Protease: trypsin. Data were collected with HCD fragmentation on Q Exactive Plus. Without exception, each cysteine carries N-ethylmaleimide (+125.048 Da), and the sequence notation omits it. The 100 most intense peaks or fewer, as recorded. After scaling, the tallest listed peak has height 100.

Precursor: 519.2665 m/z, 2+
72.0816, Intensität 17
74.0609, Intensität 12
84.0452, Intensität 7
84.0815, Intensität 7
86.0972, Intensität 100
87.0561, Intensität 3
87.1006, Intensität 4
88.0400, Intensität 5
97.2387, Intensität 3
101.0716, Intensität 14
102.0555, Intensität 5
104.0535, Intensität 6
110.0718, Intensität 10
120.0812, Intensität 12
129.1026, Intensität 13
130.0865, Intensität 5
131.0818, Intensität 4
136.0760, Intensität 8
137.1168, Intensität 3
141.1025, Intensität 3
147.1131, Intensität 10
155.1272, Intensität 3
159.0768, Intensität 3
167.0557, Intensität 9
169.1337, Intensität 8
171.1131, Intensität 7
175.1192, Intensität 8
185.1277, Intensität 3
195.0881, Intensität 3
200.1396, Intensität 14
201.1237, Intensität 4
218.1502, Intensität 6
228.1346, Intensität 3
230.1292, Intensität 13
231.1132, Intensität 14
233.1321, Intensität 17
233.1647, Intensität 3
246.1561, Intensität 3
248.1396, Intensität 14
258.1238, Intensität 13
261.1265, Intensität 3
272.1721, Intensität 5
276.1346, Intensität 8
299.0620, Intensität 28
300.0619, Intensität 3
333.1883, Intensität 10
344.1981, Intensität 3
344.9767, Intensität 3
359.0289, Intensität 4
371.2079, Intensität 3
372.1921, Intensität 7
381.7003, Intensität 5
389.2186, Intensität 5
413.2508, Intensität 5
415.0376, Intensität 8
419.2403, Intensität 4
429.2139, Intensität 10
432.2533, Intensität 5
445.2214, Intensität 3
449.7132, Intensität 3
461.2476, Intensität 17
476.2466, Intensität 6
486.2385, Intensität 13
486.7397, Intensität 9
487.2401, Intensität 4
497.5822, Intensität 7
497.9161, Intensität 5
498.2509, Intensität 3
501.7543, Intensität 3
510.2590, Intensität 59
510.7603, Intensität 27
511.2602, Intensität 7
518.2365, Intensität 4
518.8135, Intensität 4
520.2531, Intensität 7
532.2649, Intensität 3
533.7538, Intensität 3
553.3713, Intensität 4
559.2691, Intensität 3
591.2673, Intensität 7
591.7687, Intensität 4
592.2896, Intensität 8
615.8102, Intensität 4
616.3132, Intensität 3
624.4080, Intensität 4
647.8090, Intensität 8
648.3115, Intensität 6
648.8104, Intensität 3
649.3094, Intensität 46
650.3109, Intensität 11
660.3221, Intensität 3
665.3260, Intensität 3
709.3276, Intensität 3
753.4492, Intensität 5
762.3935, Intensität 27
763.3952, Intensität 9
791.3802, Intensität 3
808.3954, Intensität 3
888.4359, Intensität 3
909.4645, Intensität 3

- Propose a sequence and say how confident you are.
  QFLGMQSAR - 99%

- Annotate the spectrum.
  84.0452: imm Q-NH3 | 86.0972: imm L/I | 87.1006: imm L/I iso1 | 101.0716: a1 | 104.0535: imm M | 120.0812: imm F | 131.0818: internal-SA-CO | 159.0768: internal-SA | 171.1131: internal-LG | 175.1192: y1 | 246.1561: y2 | 248.1396: a2 | 258.1238: b2-H2O | 276.1346: b2 | 333.1883: y3 | 371.2079: b3-H2O | 372.1921: b3-NH3 | 381.7003: y7^2 | 389.2186: b3 | 429.2139: b4-NH3 | 461.2476: y4 | 510.2590: precursor-H2O^2 | 510.7603: precursor-H2O^2 iso1 | 511.2602: precursor-H2O^2 iso2 | 559.2691: b5-H2O | 592.2896: y5 | 649.3094: y6 | 650.3109: y6 iso1 | 762.3935: y7 | 763.3952: y7 iso1 | 909.4645: y8

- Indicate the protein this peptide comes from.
  Importin subunit alpha (Pen, P52295), residues 86 to 94.

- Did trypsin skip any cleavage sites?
  Count: 0.

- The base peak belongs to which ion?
  The signal at m/z 86.0972 corresponds to imm L/I, namely the immonium ion of leucine or isoleucine.

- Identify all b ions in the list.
  b2 and b3.